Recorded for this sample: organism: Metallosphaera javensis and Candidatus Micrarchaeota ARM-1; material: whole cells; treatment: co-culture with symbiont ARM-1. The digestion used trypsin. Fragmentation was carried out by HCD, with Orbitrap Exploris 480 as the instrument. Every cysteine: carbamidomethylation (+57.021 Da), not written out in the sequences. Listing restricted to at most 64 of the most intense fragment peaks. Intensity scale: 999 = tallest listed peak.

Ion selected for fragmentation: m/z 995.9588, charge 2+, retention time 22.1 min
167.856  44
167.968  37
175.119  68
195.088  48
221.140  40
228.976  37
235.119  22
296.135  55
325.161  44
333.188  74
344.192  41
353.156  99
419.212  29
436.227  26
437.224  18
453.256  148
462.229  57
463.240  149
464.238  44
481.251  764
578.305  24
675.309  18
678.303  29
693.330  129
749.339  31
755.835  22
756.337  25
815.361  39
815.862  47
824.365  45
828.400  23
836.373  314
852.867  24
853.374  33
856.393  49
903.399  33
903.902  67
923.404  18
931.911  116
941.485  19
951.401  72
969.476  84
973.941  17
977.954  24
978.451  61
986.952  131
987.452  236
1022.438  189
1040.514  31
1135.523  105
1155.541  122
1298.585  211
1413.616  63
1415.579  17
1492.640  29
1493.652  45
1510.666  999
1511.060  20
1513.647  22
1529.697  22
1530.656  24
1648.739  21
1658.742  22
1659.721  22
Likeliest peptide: KGTGHPDYIADSASEEASR
How sure: almost certain
Could also be: n/a
Formula: C82H127N25O33
Precursor neutral mass: 1989.903 Da
Residues whose order the peaks leave open: T3-G4, S14-E15, A17-S18
Identified fragments:
y1	175.119
internal GH	195.088
internal HP	235.119
internal TGH	296.135
y3	333.188
b4	344.192
internal GTGH	353.156
a5	453.256
y4	462.229
b5-H2O	463.240
b5	481.251
b6	578.305
y6	678.303
b7	693.330
y7	749.339
y14++	755.835
b15-H2O++	756.337
y15-H2O++	815.361
y15-H2O++ M+1	815.862
y15++	824.365
a8	828.400
y8	836.373
b8	856.393
y17++	903.399
y17++ M+1	903.902
y18-NH3++	923.404
y18++	931.911
a9	941.485
y9	951.401
b9	969.476
prec-H2O++	986.952
prec-NH3++	987.452
y10	1022.438
b10	1040.514
y11	1135.523
b11	1155.541
y12	1298.585
y13	1413.616
y14-H2O	1492.640
y14-H2O M+1	1493.652
y14	1510.666
b15	1529.697